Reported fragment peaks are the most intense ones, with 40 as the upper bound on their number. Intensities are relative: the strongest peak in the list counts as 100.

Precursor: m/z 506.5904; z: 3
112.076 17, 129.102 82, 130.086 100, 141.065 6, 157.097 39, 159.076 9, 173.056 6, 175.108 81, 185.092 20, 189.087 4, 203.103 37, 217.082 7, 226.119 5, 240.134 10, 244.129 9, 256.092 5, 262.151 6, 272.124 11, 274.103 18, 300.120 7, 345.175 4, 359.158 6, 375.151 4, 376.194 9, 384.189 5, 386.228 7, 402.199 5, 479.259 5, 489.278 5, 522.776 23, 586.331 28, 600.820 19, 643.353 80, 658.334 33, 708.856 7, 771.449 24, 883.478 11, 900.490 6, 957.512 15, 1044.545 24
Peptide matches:
1) TTDGVSGEKGPLNSR [near certain, 99%]
Formula: C61H104N20O25
Monoisotopic mass: 1516.7481 Da
Protein: Uncharacterized protein (LtaPh_3120300, A0A640KQ07)
Position in protein: 280-294
Organism: Leishmania tarentolae
Fragment matches:
112.076 17 [none], 129.102 82 [internal-GV-CO], 130.086 100 [none], 141.065 6 [none], 157.097 39 [internal-GV], 159.076 9 [none], 173.056 6 [internal-DG], 175.108 81 [a2], 185.092 20 [b2-H2O], 189.087 4 [internal-TD-CO], 203.103 37 [b2], 217.082 7 [internal-TD], 226.119 5 [internal-GVS-H2O], 240.134 10 [none], 244.129 9 [internal-GVS], 256.092 5 [internal-TDG-H2O], 262.151 6 [y2], 272.124 11 [internal-DGV], 274.103 18 [internal-TDG], 300.120 7 [b3-H2O], 345.175 4 [none], 359.158 6 [internal-DGVS], 375.151 4 [b4], 376.194 9 [y3], 384.189 5 [none], 386.228 7 [y7(2+)], 402.199 5 [internal-SGEK], 479.259 5 [y9(2+)], 489.278 5 [y4], 522.776 23 [y10(2+)], 586.331 28 [y5], 600.820 19 [y12(2+)], 643.353 80 [y6], 658.334 33 [y13(2+)], 708.856 7 [y14(2+)], 771.449 24 [y7], 883.478 11 [none], 900.490 6 [y8], 957.512 15 [y9], 1044.545 24 [y10]

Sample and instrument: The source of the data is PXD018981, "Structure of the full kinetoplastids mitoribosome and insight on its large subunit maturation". Species listed for the study: Leishmania tarentolae and Trypanosoma cruzi cruzi. Digestion protease: trypsin. Mass spectrometer Q Exactive, fragmentation HCD.